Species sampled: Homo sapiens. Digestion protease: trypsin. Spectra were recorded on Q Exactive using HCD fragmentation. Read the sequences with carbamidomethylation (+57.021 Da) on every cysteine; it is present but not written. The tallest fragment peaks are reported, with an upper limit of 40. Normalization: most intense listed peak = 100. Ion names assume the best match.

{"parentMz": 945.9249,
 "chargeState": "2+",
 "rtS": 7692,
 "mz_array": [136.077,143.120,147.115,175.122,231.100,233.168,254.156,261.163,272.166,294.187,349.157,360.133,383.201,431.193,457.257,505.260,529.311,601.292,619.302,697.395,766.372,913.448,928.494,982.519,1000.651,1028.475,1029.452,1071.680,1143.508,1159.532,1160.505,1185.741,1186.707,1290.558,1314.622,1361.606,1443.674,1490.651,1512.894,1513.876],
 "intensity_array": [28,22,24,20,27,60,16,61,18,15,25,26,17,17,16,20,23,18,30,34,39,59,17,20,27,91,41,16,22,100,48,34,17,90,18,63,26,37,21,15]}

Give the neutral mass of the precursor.
Evaluating 2 × (m/z − 1.00728) gives 1889.835 Da.

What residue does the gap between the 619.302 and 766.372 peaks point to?
Measured gap 147.070 versus residue mass 147.068: a match to phenylalanine (F).

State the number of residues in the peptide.
Residue count: 16.

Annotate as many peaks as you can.
y_1 (175.122) | y_4 (505.260) | y_5 (619.302) | y_6 (766.372) | y_7 (913.448) | y_8 (1028.475) | y_9 (1159.532) | y_10 (1290.558) | y_11 (1361.606) | y_12 (1490.651) | b_3 (272.166) | b_6 (601.292) | b_3-H2O (254.156) | b_4-H2O (383.201) | a_2 (143.120)

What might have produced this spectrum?
GITEEAMMDFFNAQMR [99%]

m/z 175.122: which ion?
The peak at m/z 175.122 belongs to y_1, i.e. the last residue (R), charge 1+.

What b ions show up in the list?
b3 and b6.

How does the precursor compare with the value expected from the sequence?
Compared with the calculated m/z (945.9128), the error amounts to +12.8 ppm.

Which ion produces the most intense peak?
m/z 1159.532: y_9, the last 9 residues (MDFFNAQMR), charge 1+.